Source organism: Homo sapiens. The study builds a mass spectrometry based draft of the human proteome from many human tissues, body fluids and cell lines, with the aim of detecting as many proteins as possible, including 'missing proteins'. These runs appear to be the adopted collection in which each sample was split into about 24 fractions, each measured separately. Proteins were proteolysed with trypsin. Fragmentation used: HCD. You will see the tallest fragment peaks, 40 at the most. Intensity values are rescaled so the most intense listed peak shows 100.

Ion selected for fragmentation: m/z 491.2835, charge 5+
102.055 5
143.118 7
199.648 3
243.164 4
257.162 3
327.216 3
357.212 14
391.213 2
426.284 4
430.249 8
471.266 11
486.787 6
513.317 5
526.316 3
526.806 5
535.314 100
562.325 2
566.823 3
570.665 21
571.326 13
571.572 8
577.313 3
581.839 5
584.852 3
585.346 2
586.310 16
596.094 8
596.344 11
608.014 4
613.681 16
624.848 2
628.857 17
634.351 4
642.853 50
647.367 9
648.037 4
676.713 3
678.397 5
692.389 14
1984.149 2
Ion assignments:
ion	m/z
y7++	430.25
y8++	486.79
y9++	535.31
y9+++	357.21
y10++	584.85
y15+++	570.67
y16+++	613.68
y17+++	647.37
b3+	327.22
b4+	426.28
b5+	513.32
b5++	257.16
b11++	586.31
b11+++	391.21
b12++	642.85
b13++	692.39
y9-H2O++	526.32
y9-NH3++	526.81
b6-H2O+	596.34
b11-H2O++	577.31
b12-NH3++	634.35
a2+	143.12
int NRSI	471.27
imm. E	102.06
ID: AVRVSTEANRSIVPISRGQRQK
Confidence: good
PTMs: none
Formula: C102H182N38O32
Theoretical neutral mass: 2451.3782 Da
Protein's organism: Homo sapiens
Order taken from the database: A1-R3, A8-S11, S16-K22